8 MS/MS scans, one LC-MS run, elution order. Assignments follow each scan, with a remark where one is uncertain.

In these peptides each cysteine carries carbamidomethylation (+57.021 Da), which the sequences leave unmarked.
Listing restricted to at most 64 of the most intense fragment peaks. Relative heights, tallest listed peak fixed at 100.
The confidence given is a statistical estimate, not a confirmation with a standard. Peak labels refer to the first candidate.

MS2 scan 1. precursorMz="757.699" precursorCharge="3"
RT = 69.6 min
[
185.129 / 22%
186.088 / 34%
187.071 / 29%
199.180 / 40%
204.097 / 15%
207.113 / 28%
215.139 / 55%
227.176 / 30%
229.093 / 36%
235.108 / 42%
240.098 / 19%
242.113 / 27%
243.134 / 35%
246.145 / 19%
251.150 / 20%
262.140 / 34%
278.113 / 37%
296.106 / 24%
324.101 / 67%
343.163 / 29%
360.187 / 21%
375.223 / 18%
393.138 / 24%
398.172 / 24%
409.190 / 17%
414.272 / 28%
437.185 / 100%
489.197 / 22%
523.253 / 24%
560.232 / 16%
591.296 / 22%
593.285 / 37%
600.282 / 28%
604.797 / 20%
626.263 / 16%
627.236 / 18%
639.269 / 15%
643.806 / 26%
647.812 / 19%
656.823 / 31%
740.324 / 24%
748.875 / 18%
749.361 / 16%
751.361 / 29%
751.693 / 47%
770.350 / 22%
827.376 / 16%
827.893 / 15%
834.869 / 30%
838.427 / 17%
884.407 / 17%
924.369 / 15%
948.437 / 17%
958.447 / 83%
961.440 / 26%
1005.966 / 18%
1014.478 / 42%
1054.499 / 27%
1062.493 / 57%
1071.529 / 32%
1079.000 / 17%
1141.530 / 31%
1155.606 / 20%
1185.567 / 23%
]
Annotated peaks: 215.139 (a2), 243.134 (b2), 262.140 (y2), 375.223 (y3), 600.282 (y10^2), 604.797 (b10^2), 647.812 (y11-H2O^2), 656.823 (y11^2), 751.361 (precursor-H2O^3), 751.693 (precursor-NH3^3), 770.350 (b13^2), 834.869 (b14^2), 884.407 (b15^2), 948.437 (b16^2), 958.447 (b8), 961.440 (y8), 1005.966 (y17-NH3^2), 1014.478 (y17^2), 1054.499 (b9-NH3), 1062.493 (y9), 1071.529 (b9), 1079.000 (y18^2)
Peptide matches: {"LESELDRDIHTDDEVQLDK as its M+1 isotope": "99%"}
PTMs: none
Calculated mass: 2269.0710 Da
Measured neutral mass: 2270.075 Da (M+1 peak)
Stretches of unproven order: S3-D8, D18-K19

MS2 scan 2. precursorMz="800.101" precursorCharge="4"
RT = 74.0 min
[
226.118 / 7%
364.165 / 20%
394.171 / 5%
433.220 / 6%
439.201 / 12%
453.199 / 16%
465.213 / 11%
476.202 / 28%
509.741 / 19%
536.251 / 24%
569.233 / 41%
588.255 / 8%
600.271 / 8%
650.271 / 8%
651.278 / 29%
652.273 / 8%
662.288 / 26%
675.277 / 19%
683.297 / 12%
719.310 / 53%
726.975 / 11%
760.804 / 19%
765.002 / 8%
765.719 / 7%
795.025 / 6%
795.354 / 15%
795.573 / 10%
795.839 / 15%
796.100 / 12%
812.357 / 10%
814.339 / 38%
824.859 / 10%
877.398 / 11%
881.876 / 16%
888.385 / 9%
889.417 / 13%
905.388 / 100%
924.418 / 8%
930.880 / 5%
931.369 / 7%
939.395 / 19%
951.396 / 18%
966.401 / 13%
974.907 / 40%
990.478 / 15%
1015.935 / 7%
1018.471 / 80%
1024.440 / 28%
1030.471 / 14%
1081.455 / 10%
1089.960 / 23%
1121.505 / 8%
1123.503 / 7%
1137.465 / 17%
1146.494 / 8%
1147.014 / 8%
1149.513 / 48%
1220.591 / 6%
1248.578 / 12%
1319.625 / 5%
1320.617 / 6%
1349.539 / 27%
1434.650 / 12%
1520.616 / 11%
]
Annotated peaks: 364.165 (y3), 433.220 (b3), 453.199 (b7^2), 465.213 (y4), 476.202 (y8^2), 509.741 (b8^2), 536.251 (y5), 569.233 (y10^2), 588.255 (y16^3), 650.271 (y18^3), 651.278 (y6), 662.288 (b5), 675.277 (y12^2), 683.297 (y19^3), 719.310 (b6), 726.975 (y20^3), 760.804 (y14^2), 795.025 (b21^3), 795.354 (precursor-H2O^4), 814.339 (y7), 824.859 (y15^2), 877.398 (a7), 881.876 (y16^2), 905.388 (b7), 924.418 (b16^2), 930.880 (y17-NH3^2), 939.395 (y17^2), 951.396 (y8), 966.401 (y18-NH3^2), 974.907 (y18^2), 990.478 (a8), 1015.935 (y19-NH3^2), 1018.471 (b8), 1024.440 (y19^2), 1030.471 (b18^2), 1081.455 (y20-NH3^2), 1089.960 (y20^2), 1123.503 (b20^2), 1137.465 (y10), 1146.494 (y21^2), 1149.513 (b9), 1220.591 (a10), 1248.578 (b10), 1319.625 (b11), 1320.617 (b11+i), 1349.539 (y12), 1434.650 (b12), 1520.616 (y14)
Peptide matches: {"RFENDGWLMVADNKGNPDGEHYDATCGK as its M+1 isotope": "99%"}
PTMs: only the fixed ones
Calculated mass: 3195.3774 Da
Measured neutral mass: 3196.375 Da (M+1 peak)
Stretches of unproven order: R1-E3, N4-D5, G15-N16, P17-D18, G19-E20, C26-K28

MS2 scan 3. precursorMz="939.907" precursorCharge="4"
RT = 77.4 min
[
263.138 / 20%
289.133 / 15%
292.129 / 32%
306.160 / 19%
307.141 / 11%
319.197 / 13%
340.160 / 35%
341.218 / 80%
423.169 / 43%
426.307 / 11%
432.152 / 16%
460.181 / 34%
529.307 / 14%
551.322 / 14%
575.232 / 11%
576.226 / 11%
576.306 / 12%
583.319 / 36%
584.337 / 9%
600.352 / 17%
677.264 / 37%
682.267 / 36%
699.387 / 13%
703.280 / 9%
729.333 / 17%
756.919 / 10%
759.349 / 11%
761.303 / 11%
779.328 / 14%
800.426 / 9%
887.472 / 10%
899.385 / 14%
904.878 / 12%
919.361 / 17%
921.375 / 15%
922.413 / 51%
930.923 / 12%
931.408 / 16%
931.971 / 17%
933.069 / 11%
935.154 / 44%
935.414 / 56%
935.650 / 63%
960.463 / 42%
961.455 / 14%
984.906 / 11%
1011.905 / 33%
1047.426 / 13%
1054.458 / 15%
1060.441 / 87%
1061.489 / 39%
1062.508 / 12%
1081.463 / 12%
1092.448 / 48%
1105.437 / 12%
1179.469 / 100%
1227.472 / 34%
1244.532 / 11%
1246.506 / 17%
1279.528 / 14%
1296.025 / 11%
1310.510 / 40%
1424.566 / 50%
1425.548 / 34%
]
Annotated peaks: 306.160 (a2), 423.169 (internal VCY), 432.152 (internal CAEA), 529.307 (y5), 583.319 (y6-NH3), 600.352 (y6), 800.426 (y8), 935.154 (precursor-H2O^4), 935.414 (precursor-NH3^4), 960.463 (y9), 1060.441 (y28^3), 1061.489 (y10), 1246.506 (y22^2), 1279.528 (b21^2), 1296.025 (y23^2)
Peptide matches: {"WFDKPN[Deamidated]QFTVSEDGHCGVCYEHTCAEAPTVGR as its M+1 isotope": "55%", "WFDKPNQFTVSEDGHCGVCYEHTCAEAPTVGR as its M+2 isotope": "20%", "WFDKPNQ[Deamidated]FTVSEDGHCGVCYEHTCAEAPTVGR as its M+1 isotope": "15%"}
The 1 Da shift has two readings: isotope or deamidation.
Measured neutral mass: 3755.599 Da (M+1 peak)

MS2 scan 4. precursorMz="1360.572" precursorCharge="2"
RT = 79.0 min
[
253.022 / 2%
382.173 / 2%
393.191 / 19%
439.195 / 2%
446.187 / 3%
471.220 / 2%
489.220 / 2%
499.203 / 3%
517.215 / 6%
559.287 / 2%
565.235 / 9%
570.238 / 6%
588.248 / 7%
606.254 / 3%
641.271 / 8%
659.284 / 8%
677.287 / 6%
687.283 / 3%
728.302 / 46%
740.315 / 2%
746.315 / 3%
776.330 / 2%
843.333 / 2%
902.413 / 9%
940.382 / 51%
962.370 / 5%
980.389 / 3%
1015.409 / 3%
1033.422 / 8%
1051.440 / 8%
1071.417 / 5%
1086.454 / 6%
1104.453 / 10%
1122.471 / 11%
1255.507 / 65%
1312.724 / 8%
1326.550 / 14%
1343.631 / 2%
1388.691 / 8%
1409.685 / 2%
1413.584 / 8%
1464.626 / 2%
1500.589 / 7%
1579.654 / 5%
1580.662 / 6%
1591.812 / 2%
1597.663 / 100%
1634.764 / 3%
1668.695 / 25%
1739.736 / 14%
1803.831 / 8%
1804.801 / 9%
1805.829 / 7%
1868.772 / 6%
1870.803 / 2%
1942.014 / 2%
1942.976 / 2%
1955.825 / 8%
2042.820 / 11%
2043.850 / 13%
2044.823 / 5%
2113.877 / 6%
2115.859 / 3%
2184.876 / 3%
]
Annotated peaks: 393.191 (y3), 517.215 (b6-H2O), 565.235 (y5), 588.248 (b7-H2O), 606.254 (b7), 659.284 (b8-H2O), 677.287 (b8), 728.302 (y6), 746.315 (b9-H2O), 843.333 (y7), 940.382 (y8), 962.370 (b11-H2O), 980.389 (b11), 1033.422 (b12-H2O), 1051.440 (b12), 1071.417 (y9), 1104.453 (b13-H2O), 1122.471 (b13), 1255.507 (y11), 1326.550 (y12), 1413.584 (y13), 1464.626 (b17), 1500.589 (y14), 1579.654 (y15-H2O), 1580.662 (y15-NH3), 1597.663 (y15), 1668.695 (y16), 1739.736 (y17), 1868.772 (y18), 1955.825 (y19), 2042.820 (y20), 2113.877 (y21), 2184.876 (y22)
Peptide matches: {"MGSASTAASSEAAPSSAPSMPDYGDMSR as its M+1 isotope": "99%"}
PTMs: none
Calculated mass: 2718.1207 Da
Measured neutral mass: 2719.129 Da (M+1 peak)
Stretches of unproven order: M1-T6, P18-S19, G24-D25, M26-R28

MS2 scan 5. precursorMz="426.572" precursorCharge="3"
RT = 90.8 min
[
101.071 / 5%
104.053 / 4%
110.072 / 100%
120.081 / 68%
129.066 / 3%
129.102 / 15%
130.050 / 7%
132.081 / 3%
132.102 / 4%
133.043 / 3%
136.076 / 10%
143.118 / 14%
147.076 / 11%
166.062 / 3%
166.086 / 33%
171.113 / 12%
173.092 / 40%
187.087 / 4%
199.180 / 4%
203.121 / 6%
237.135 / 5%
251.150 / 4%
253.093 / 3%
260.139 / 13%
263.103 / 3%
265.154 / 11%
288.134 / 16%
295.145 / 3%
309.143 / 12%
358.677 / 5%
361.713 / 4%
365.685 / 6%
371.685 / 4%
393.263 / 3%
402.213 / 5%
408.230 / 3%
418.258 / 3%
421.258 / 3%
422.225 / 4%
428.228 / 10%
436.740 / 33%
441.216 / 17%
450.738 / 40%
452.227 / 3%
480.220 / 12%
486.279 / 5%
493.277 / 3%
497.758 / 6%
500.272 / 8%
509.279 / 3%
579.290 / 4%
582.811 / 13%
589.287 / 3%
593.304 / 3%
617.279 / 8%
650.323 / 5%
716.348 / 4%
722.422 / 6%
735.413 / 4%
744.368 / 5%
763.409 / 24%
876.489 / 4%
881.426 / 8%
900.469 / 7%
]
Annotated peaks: 110.072 (imm H), 120.081 (imm F), 143.118 (a2), 166.086 (y1), 171.113 (b2), 237.135 (internal HV), 251.150 (internal IH), 253.093 (internal HD), 265.154 (y2), 402.213 (y3), 421.258 (internal GLIH), 441.216 (y7^2), 480.220 (internal IHDN), 497.758 (y8^2), 582.811 (y10^2), 735.413 (a7), 744.368 (y6), 763.409 (b7), 876.489 (b8), 881.426 (y7)
Peptide matches: {"LGLIHDNLHVF": "99%"}
PTMs: none
Calculated mass: 1276.6928 Da
Measured neutral mass: 1276.694 Da
Cleavage: one end was not made by the enzyme
Stretches of unproven order: D6-N7

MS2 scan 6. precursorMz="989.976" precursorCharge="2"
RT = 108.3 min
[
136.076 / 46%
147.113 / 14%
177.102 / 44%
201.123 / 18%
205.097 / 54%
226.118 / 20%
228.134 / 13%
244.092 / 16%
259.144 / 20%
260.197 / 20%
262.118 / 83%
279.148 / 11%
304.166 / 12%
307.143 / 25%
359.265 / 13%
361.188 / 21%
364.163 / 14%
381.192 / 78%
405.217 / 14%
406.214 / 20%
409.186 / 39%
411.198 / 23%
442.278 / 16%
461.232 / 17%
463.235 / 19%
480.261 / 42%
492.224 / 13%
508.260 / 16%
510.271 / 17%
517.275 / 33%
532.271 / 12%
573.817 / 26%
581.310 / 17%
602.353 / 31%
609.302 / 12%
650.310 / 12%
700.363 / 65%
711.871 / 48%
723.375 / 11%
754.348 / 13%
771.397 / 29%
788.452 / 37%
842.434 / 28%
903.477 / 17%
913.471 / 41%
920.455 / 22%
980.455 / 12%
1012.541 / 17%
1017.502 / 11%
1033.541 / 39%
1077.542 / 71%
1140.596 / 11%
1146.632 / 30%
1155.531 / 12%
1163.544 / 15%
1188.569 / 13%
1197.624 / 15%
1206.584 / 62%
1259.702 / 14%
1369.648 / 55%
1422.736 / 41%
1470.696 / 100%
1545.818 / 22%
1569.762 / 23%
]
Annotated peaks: 136.076 (imm Y), 147.113 (y1), 177.102 (a2), 201.123 (internal VT), 205.097 (b2), 244.092 (internal NE), 260.197 (y2), 262.118 (b3), 304.166 (internal GFV), 359.265 (y3), 381.192 (a4), 409.186 (b4), 480.261 (a5), 508.260 (b5), 581.310 (a6), 602.353 (y5), 609.302 (b6), 788.452 (y7), 903.477 (y8), 1077.542 (y10), 1188.569 (y11-H2O), 1206.584 (y11), 1369.648 (y12), 1470.696 (y13), 1569.762 (y14)
Peptide matches: {"GFGFVTYESSDSVNEVLK as its M+1 isotope": "99%"}
PTMs: none
Calculated mass: 1976.9367 Da
Measured neutral mass: 1977.937 Da (M+1 peak)
Stretches of unproven order: G1-F2, S12-V13, N14-E15

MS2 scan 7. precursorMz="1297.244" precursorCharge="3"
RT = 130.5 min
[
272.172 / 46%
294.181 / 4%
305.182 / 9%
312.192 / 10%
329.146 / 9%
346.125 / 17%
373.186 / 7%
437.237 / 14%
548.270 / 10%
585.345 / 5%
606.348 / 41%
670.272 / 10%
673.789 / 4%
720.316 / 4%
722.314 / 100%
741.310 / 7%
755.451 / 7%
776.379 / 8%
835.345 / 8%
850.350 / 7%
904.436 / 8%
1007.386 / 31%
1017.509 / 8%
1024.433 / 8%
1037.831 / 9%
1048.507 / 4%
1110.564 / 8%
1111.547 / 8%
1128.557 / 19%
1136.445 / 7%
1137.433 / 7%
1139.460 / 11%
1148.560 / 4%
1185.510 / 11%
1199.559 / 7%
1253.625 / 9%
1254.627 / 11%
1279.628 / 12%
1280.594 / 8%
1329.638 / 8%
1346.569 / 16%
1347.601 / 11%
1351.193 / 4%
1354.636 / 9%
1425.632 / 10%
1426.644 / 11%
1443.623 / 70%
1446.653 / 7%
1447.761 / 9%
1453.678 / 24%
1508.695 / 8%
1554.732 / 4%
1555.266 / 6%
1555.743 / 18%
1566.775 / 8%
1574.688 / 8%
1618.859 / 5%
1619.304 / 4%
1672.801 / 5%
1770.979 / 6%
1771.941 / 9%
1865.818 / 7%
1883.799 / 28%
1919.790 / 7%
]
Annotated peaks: 305.182 (y3), 329.146 (internal AEGA), 346.125 (internal TED), 437.237 (internal PPLE), 585.345 (b6), 673.789 (y13^2), 720.316 (y7), 722.314 (y14^2), 755.451 (b8), 835.345 (y8), 1007.386 (y10), 1110.564 (b11-H2O), 1128.557 (b11), 1136.445 (y11), 1346.569 (y13), 1354.636 (b13), 1425.632 (y14-H2O), 1426.644 (y14-H2O+i), 1443.623 (y14), 1554.732 (b15), 1555.743 (b15+i), 1574.688 (y15), 1919.790 (y18)
Peptide matches: {"MIGLGLGIDEEPEAEGADAVTEDMPPLEGDDANDDASK as its M+3 isotope": "90%"}
PTMs: none
Calculated mass: 3885.6932 Da
Measured neutral mass: 3888.710 Da (M+3 peak)
Stretches of unproven order: M1-L6, G7-I8, D9-E11, P12-E13, A14-E15, G16-V20, T21-D23, P26-L27, G29-D30, A32-D35, A36-K38

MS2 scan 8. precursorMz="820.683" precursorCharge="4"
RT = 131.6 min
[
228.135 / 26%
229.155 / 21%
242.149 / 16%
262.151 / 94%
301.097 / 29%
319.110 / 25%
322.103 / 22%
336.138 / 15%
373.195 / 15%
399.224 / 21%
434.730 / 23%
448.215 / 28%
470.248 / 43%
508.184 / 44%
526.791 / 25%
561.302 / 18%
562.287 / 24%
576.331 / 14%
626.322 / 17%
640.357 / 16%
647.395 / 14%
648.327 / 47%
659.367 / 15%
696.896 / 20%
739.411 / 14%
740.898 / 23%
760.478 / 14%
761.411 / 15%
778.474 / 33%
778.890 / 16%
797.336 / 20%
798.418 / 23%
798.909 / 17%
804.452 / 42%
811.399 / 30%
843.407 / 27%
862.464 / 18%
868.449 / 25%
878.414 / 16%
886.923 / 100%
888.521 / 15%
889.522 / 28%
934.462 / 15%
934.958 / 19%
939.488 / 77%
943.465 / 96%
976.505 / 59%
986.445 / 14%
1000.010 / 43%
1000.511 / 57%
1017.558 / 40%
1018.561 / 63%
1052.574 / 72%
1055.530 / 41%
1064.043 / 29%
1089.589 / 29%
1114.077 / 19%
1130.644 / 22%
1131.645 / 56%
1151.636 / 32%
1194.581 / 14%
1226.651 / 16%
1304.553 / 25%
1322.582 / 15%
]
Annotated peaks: 228.135 (internal VQ), 242.149 (internal QL), 262.151 (y2), 434.730 (b8^2), 448.215 (y4), 470.248 (b9^2), 526.791 (b10^2), 561.302 (y5), 576.331 (b11^2), 626.322 (b6), 640.357 (b12^2), 648.327 (y6), 696.896 (b13^2), 739.411 (b7), 761.411 (y7), 778.890 (y14^2), 843.407 (y15^2), 862.464 (y8), 868.449 (b8), 878.414 (y16-NH3^2), 886.923 (y16^2), 934.462 (y17-H2O^2), 934.958 (y17-NH3^2), 939.488 (b9), 943.465 (y17^2), 976.505 (y9), 1000.010 (y18^2), 1000.511 (y18^2+i), 1052.574 (b10), 1055.530 (y19-NH3^2), 1064.043 (y19^2), 1089.589 (y10), 1151.636 (b11), 1226.651 (y11)
Peptide matches: {"KNPNATLEALVQLISEENSHINTLSIADSR as its M+2 isotope": "99%"}
PTMs: none
Calculated mass: 3276.6950 Da
Measured neutral mass: 3278.703 Da (M+2 peak)
Stretches of unproven order: K1-T6, E17-S19, A27-D28, S29-R30

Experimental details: Species sampled: Nematostella vectensis. Proteolytic enzyme: trypsin. Mass spectrometer: Q Exactive. Fragmentation method: HCD.